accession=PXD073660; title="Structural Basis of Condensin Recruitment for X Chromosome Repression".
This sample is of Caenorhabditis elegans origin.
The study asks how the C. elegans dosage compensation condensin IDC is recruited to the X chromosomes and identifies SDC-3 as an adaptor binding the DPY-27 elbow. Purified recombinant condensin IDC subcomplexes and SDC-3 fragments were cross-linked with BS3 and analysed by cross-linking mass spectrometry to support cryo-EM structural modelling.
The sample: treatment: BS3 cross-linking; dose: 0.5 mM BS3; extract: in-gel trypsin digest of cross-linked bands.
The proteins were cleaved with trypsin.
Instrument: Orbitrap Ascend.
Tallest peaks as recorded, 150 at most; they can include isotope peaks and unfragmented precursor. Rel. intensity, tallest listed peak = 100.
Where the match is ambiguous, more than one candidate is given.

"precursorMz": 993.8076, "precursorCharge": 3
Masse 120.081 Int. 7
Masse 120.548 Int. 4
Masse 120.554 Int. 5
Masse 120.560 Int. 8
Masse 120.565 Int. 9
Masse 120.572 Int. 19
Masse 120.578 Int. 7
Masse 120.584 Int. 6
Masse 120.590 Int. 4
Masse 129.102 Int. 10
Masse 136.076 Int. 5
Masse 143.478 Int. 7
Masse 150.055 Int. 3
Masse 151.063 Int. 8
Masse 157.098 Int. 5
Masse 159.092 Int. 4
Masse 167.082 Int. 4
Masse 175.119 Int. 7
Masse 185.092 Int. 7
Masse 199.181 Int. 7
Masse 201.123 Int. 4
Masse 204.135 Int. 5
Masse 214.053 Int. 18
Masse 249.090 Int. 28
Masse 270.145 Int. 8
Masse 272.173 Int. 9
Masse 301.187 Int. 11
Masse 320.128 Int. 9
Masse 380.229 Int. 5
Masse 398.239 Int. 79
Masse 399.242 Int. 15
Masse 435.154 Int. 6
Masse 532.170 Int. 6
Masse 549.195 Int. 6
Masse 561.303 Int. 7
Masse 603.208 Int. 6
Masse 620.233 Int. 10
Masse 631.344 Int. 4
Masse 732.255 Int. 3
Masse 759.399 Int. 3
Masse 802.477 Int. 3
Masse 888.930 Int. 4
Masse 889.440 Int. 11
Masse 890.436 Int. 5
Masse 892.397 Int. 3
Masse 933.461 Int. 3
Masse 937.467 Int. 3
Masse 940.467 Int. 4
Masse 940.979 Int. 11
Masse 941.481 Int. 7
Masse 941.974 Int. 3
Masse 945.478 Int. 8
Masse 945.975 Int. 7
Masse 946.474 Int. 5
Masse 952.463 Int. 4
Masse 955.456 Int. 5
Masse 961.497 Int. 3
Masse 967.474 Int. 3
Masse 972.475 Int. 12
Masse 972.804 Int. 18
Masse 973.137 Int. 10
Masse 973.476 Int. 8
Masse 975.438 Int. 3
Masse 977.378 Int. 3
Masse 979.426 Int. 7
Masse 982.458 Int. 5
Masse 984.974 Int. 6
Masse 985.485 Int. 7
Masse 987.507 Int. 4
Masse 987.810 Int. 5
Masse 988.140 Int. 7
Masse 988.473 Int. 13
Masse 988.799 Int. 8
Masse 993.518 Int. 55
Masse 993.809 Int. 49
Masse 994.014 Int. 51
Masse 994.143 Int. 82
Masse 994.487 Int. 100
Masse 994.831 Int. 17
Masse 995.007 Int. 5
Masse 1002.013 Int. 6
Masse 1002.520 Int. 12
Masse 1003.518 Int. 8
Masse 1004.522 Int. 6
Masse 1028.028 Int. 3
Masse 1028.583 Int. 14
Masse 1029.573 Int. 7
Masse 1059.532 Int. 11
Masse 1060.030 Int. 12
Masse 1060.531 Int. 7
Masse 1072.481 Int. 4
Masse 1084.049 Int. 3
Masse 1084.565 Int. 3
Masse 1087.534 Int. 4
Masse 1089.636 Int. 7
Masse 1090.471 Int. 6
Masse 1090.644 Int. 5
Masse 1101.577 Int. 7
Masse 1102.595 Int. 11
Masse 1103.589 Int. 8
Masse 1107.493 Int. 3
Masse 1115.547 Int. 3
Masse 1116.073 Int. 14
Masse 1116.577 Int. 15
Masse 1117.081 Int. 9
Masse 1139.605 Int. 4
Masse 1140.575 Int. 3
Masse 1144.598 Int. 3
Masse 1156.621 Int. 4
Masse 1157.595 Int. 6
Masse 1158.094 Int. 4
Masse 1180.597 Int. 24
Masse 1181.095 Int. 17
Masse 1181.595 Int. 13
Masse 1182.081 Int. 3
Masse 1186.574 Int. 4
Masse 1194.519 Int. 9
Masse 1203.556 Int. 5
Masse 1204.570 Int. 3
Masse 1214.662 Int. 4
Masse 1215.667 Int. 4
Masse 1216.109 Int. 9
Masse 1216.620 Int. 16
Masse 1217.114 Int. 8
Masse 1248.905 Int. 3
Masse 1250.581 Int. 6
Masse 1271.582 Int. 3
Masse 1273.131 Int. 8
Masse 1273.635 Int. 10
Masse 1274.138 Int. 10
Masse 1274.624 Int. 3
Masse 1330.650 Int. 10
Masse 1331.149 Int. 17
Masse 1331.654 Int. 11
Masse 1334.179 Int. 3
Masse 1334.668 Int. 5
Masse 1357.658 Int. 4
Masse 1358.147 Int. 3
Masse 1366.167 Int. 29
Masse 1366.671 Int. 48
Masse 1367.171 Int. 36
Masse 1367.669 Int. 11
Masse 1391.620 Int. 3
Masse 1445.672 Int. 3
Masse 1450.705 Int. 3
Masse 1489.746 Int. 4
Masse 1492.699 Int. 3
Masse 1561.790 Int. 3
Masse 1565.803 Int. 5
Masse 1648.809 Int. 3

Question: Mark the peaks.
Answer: [(204.135, "y2+"), (301.187, "y3+"), (398.239, "y4+"), (561.303, "y5+"), (802.477, "y7+"), (1028.583, "y9+"), (1489.746, "y12+"), (888.930, "y15++"), (945.478, "y16++"), (1002.013, "y17++"), (1059.532, "y18++"), (1116.073, "y19++"), (1180.597, "y20++"), (1216.109, "y21++"), (1273.131, "y22++"), (1330.650, "y23++"), (1366.167, "y24++"), (249.090, "b2+"), (320.128, "b3+"), (435.154, "b4+"), (549.195, "b5+"), (620.233, "b6+"), (977.378, "b9+"), (1090.471, "b10+"), (1203.556, "b11+"), (129.102, "y1-H2O+"), (380.229, "y4-H2O+"), (1139.605, "y10-NH3+"), (1357.658, "y24-NH3++"), (185.092, "b2-CH4SO+"), (532.170, "b5-NH3+"), (603.208, "b6-NH3+"), (732.255, "b7-NH3+"), (972.475, "p-CH4SO+++"), (987.810, "p-H2O+++"), (993.809, "p+++"), (631.344, "internal PEKLY"), (136.076, "immonium Y"), (159.092, "immonium W"), (399.242, "y4+ M+1"), (945.975, "y16++ M+1"), (946.474, "y16++ M+2"), (972.804, "p-CH4SO+++ M+1"), (973.137, "p-CH4SO+++ M+2"), (973.476, "p-CH4SO+++ M+3"), (988.140, "p-H2O+++ M+1"), (988.473, "p-H2O+++ M+2"), (988.799, "p-H2O+++ M+3"), (994.143, "p+++ M+1"), (1002.520, "y17++ M+1"), (1060.030, "y18++ M+1"), (1060.531, "y18++ M+2"), (1116.577, "y19++ M+1"), (1117.081, "y19++ M+2"), (1181.095, "y20++ M+1"), (1181.595, "y20++ M+2"), (1216.620, "y21++ M+1"), (1217.114, "y21++ M+2"), (1273.635, "y22++ M+1"), (1274.138, "y22++ M+2"), (1331.149, "y23++ M+1"), (1331.654, "y23++ M+2"), (1366.671, "y24++ M+1"), (1367.171, "y24++ M+2"), (1367.669, "y24++ M+3")]

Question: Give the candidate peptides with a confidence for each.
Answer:
- TM(ox)ADNAELDIIESAWM(ox)QPEKLYPPGK - 99%

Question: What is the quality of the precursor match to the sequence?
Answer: The deviation from the calculated m/z of 993.8087 is -1.1 ppm.